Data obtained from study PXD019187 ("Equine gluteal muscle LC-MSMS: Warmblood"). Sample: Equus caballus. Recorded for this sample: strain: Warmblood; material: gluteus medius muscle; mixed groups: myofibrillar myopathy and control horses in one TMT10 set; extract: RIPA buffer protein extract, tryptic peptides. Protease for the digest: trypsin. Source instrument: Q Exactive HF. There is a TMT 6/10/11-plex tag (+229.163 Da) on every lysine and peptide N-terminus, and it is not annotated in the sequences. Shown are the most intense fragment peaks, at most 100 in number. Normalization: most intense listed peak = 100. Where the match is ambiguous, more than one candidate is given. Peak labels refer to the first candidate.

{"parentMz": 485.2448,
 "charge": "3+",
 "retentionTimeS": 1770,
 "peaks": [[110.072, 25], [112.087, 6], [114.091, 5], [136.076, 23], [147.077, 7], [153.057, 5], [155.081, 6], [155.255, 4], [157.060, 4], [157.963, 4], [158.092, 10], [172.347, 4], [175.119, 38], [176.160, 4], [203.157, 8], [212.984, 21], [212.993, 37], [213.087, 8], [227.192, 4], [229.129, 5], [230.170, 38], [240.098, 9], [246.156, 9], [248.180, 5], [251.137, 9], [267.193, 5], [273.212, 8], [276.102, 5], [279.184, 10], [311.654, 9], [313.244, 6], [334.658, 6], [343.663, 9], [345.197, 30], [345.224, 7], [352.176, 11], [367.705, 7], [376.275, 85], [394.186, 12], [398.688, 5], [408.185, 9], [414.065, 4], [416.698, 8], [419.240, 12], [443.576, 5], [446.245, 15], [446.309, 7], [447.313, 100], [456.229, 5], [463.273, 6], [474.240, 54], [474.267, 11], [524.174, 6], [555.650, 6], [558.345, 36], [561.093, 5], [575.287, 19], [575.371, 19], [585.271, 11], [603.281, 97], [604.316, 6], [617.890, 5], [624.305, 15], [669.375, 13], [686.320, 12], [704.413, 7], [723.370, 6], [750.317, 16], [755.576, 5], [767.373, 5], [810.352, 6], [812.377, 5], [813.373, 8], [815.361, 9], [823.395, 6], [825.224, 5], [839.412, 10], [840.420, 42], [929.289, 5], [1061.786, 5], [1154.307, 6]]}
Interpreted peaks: cleaved tag (230.170) | b1 (345.197) | y1 (376.275) | a2 (446.245) | y2 (447.313) | b2-H2O (456.229) | b2 (474.240) | y3-NH3 (558.345) | a3 (575.287) | y3 (575.371) | b3-H2O (585.271) | b3 (603.281) | b4-CH4SO (686.320) | y4 (704.413) | b4 (750.317) | b5-CH4SO (815.361)
Sequence: DEEM[+15.9949]EQAK
Certainty: confident, 99%
Theoretical neutral mass: 1452.7172 Da; Mass error: -3.2 ppm; Intensity explained: 48%; Cleavages seen: 7 of 7